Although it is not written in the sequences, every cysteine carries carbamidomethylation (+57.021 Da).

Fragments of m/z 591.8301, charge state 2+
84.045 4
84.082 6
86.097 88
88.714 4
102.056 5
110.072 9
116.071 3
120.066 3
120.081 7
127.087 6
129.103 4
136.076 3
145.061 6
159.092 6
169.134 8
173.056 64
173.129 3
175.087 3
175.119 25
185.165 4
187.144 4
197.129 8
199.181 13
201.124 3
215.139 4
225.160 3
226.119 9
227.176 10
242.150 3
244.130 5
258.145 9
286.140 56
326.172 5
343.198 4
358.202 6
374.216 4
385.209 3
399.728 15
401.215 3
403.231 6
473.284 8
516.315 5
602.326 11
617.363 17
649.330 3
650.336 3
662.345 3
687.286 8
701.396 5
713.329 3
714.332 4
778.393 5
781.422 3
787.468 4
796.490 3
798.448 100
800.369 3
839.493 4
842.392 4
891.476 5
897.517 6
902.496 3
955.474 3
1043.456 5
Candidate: [Carbamyl]-EIVPVEVAQR
Match probability: 0.90
Modifications: carbamylation on the N-terminus
Theoretical neutral mass: 1181.6404 Da
Bond coverage: 8 of 9
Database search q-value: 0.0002
Precursor neutral mass: 1181.646 Da
Fragment matches:
84.045 4 imm(E-H2O)
84.082 6 ?
86.097 88 imm(L/I)
88.714 4 ?
102.056 5 imm(E)
110.072 9 ?
116.071 3 ?
120.066 3 ?
120.081 7 ?
127.087 6 ?
129.103 4 ?
136.076 3 ?
145.061 6 a1
159.092 6 ?
169.134 8 int VP-CO
173.056 64 b1
173.129 3 ?
175.087 3 ?
175.119 25 y1
185.165 4 ?
187.144 4 ?
197.129 8 int VP
199.181 13 ?
201.124 3 ?
215.139 4 ?
225.160 3 ?
226.119 9 ?
227.176 10 ?
242.150 3 ?
244.130 5 ?
258.145 9 a2
286.140 56 b2
326.172 5 int PVE
343.198 4 ?
358.202 6 ?
374.216 4 y3
385.209 3 b3
399.728 15 y7^2
401.215 3 ?
403.231 6 ?
473.284 8 y4
516.315 5 ?
602.326 11 y5
617.363 17 ?
649.330 3 ?
650.336 3 ?
662.345 3 ?
687.286 8 ?
701.396 5 y6
713.329 3 ?
714.332 4 ?
778.393 5 ?
781.422 3 y7-NH3
787.468 4 ?
796.490 3 ?
798.448 100 y7
800.369 3 ?
839.493 4 ?
842.392 4 ?
891.476 5 ?
897.517 6 y8
902.496 3 ?
955.474 3 ?
1043.456 5 ?

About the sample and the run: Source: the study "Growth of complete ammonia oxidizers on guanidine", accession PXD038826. The sample was prepared from Candidatus Nitrospira inopinata. Proteins were digested with trypsin. These are HCD spectra acquired on Q Exactive HF.